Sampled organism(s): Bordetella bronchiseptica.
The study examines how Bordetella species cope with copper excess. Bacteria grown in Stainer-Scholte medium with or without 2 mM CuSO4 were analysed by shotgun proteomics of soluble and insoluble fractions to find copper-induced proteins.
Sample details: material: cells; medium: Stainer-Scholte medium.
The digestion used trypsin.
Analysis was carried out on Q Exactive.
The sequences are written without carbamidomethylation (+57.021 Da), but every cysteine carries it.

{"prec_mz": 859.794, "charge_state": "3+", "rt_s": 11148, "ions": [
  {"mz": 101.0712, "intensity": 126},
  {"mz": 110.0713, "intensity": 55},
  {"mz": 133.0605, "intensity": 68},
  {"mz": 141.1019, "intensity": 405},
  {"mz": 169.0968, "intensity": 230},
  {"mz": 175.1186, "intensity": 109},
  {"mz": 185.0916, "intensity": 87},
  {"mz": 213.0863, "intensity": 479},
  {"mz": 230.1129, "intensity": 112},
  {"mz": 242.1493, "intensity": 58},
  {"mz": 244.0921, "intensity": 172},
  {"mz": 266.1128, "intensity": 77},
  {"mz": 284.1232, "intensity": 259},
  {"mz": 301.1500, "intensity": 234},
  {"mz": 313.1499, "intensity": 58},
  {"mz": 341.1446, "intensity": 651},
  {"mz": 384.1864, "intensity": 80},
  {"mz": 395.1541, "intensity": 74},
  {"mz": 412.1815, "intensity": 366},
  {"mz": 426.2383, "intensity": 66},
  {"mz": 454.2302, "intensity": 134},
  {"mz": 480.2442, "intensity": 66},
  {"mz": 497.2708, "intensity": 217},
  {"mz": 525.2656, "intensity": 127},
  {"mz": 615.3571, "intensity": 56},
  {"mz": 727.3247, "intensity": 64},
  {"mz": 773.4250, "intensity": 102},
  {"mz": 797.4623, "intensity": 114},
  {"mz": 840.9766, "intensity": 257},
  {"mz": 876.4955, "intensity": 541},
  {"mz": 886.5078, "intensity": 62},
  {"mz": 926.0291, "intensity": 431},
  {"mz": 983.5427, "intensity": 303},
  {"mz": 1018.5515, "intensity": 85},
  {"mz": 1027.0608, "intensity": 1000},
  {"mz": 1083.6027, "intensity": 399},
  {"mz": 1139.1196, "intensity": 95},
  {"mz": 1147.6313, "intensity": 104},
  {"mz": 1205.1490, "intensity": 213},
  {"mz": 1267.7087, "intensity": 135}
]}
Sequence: APDQLSDVASGLRPGQVLSAGVINGR
How sure: firm, 99%
Mods: none
Theoretical neutral mass: 2576.3671 Da
Share of listed intensity explained: 92%
Bond coverage: 14 of 25
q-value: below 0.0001
Neutral mass: 2576.360 Da
Peak identities: 1027.0608 y21²⁺; 341.1446 internal PDQ; 876.4955 y18²⁺; 213.0863 internal PD; 926.0291 y19²⁺; 141.1019 a2; 1083.6027 y22²⁺; 412.1815 b4; 983.5427 y20²⁺; 284.1232 b3; 840.9766 y17²⁺; 169.0968 b2; 497.2708 a5; 1205.1490 y24²⁺; 244.0921 internal DQ; 1267.7087 y13; 454.2302 internal PDQL; 525.2656 b5; 101.0712 Imm-Q; 797.4623 y16²⁺; 175.1186 y1; 1147.6313 y23²⁺; 773.4250 y8; 1139.1196 y23-NH3²⁺; 185.0916 internal PD-CO; 1018.5515 y21-NH3²⁺; 384.1864 a4; 266.1128 b3-H2O; 395.1541 b4-NH3; 727.3247 b7; 886.5078 y9; 242.1493 internal QL; 615.3571 y6